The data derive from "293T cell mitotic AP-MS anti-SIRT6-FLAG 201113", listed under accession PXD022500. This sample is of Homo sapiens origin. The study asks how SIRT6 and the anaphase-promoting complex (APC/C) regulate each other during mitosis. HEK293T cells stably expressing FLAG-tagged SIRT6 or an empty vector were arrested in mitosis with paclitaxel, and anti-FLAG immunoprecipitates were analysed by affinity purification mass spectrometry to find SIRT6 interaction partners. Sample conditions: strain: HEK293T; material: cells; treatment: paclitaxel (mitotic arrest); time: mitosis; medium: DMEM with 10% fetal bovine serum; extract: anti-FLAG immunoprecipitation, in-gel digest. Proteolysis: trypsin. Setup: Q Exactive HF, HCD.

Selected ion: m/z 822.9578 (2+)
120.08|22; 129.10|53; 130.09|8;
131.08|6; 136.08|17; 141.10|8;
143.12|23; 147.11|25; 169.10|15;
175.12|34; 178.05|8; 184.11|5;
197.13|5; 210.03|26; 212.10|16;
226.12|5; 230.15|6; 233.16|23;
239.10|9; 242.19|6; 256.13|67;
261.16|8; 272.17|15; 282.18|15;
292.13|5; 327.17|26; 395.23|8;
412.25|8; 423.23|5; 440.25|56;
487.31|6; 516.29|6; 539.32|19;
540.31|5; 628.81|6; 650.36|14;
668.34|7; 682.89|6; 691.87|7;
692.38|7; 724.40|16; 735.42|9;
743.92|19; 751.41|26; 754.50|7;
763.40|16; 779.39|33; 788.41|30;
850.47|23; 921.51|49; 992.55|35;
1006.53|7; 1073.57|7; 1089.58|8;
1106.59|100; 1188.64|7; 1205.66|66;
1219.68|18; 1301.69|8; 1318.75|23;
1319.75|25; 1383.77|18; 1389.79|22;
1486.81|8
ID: [Carbamidomethyl]-TPALVNAAVTYSKPR - 85%
Modified residues: carbamidomethylation on the N-terminus
Precursor mass error: +0.9 ppm
Share of listed intensity explained: 62%
Bond coverage: 13 of 14
Protein: ATP synthase F(0) complex subunit g, mitochondrial (ATP5MG, O75964)
Protein positions: 12-26
Protein's organism: Homo sapiens
Measured neutral mass: 1643.901 Da
Order taken from the database: S12-K13
Assigned peaks: a_1 at 131.08; immonium Y at 136.08; PA-CO internal at 141.10; PA internal at 169.10; y_1 at 175.12; b_2 at 256.13; y_2 at 272.17; PAL internal at 282.18; b_3 at 327.17; a_4 at 412.25; b_4 at 440.25; y_4 at 487.31; b_5 at 539.32; y_5 at 650.36; b_7 at 724.40; y_14-NH3++ at 735.42; y_14++ at 743.92; y_6 at 751.41; y_7 at 850.47; y_8 at 921.51; y_9 at 992.55; y_10-NH3 at 1089.58; y_10 at 1106.59; y_11-NH3 at 1188.64; y_11 at 1205.66; y_12 at 1318.75; y_12 isotope at 1319.75; y_13 at 1389.79; y_14 at 1486.81